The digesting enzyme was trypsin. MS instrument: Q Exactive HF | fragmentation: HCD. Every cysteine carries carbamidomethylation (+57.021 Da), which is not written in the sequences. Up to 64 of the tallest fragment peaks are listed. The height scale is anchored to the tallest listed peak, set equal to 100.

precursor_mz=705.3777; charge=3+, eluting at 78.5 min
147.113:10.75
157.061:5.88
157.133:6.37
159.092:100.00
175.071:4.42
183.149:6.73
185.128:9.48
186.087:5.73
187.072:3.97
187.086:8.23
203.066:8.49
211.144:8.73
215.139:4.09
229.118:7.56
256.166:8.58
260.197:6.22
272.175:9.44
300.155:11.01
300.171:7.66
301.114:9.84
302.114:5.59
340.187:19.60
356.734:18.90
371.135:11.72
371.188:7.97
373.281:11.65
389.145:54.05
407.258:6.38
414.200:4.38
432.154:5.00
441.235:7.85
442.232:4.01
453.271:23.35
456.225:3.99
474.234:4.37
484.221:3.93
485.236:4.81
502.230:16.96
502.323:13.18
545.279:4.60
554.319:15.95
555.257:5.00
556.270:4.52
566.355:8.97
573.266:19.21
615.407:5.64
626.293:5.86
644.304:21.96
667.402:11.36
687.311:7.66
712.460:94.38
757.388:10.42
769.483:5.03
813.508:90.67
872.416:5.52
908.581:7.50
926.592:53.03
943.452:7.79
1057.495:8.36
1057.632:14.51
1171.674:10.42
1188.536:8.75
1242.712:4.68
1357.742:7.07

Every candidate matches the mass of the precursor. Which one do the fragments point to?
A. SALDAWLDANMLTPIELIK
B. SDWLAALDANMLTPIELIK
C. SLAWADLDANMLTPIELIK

SDWLAALDANMLTPIELIK, option B. Matched b and y ions: 20 for A, 24 for B and 20 for C.

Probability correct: 0.99
Assignments: y1 at 147.113; internal LA-CO at 157.133; W immonium at 159.092; a2 at 175.071; internal PI-CO at 183.149; internal LA at 185.128; internal AN at 186.087; internal DA at 187.072; b2 at 203.066; internal PI at 211.144; internal LT at 215.139; internal LD at 229.118; internal LAA at 256.166; y2 at 260.197; internal WL-CO at 272.175; internal ALD at 300.155; internal WL at 300.171; internal DAN at 301.114; internal DW at 302.114; internal PIE at 340.187; y6(2+) at 356.734; b3-H2O at 371.135; y3 at 373.281; b3 at 389.145; y7(2+) at 407.258; internal LDAN at 414.200; internal DANM at 432.154; internal TPIE at 441.235; internal PIEL at 453.271; a4 at 474.234; b4-H2O at 484.221; b4 at 502.230; y4 at 502.323; b5-H2O at 555.257; internal PIELI at 566.355; b5 at 573.266; y5 at 615.407; b6-H2O at 626.293; b6 at 644.304; y6 at 712.460; b7 at 757.388; y7 at 813.508; b8 at 872.416; y8-H2O at 908.581; y8 at 926.592; b9 at 943.452; b10 at 1057.495; y9 at 1057.632; y10 at 1171.674; b11 at 1188.536; y11 at 1242.712; y12 at 1357.742